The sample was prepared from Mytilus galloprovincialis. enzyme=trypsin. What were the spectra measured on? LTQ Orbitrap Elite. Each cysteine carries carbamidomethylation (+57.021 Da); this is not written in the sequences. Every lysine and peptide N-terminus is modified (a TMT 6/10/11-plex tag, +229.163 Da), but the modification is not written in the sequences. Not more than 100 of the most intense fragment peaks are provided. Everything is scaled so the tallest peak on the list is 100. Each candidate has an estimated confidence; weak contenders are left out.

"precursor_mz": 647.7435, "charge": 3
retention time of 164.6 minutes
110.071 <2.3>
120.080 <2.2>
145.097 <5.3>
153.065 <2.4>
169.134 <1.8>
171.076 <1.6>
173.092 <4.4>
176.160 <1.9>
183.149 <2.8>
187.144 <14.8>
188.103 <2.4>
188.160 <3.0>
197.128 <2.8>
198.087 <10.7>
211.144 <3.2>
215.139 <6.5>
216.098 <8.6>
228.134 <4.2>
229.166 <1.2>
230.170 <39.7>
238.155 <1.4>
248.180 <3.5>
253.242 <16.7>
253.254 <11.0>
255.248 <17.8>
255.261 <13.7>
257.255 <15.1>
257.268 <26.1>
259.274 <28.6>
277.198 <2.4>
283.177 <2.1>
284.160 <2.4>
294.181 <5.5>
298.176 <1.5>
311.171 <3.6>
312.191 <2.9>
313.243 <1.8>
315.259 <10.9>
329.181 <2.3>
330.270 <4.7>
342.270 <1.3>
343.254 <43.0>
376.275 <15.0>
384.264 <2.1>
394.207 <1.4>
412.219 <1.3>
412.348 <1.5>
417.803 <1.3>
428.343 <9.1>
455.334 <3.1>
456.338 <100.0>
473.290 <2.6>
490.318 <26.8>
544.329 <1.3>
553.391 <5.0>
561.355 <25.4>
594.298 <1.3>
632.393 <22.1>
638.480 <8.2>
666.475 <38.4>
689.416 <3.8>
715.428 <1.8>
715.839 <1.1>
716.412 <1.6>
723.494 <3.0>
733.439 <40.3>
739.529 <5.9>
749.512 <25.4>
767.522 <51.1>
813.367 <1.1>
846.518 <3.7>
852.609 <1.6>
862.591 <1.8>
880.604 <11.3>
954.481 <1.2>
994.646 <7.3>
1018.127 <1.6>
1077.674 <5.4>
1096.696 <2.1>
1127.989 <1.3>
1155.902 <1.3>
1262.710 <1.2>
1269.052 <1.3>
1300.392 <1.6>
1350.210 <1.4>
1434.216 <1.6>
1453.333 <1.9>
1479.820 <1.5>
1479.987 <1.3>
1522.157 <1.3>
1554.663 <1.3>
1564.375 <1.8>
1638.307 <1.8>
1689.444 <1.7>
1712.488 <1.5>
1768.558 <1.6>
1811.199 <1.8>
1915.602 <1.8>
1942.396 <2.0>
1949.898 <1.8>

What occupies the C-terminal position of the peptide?
K (lysine).

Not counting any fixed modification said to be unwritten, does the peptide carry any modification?
The answer is no.

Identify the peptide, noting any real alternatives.
LIPITLNTITAANK
ID confidence: 99%
Also possible: none close

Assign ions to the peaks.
{"internal TA-CO": 145.097, "internal TA": 173.092, "internal IP-CO": 183.149, "internal IT-CO": 187.144, "internal NT-CO": 188.103, "internal IT-H2O": 197.128, "internal NT-H2O": 198.087, "internal IP": 211.144, "internal IT": 215.139, "internal NT": 216.098, "internal LN": 228.134, "cleaved tag": 230.170, "internal PIT-H2O": 294.181, "internal TLN-H2O": 311.171, "internal PIT": 312.191, "a1": 315.259, "internal TLN": 329.181, "b1": 343.254, "y1": 376.275, "a2": 428.343, "b2": 456.338, "y2-NH3": 473.290, "y2": 490.318, "y3-NH3": 544.329, "b3": 553.391, "y3": 561.355, "y4": 632.393, "a4": 638.480, "b4": 666.475, "y5-H2O": 715.428, "y5-NH3": 716.412, "y5": 733.439, "a5": 739.529, "b5-H2O": 749.512, "b5": 767.522, "y6": 846.518, "a6": 852.609, "b6-H2O": 862.591, "b6": 880.604, "b7": 994.646}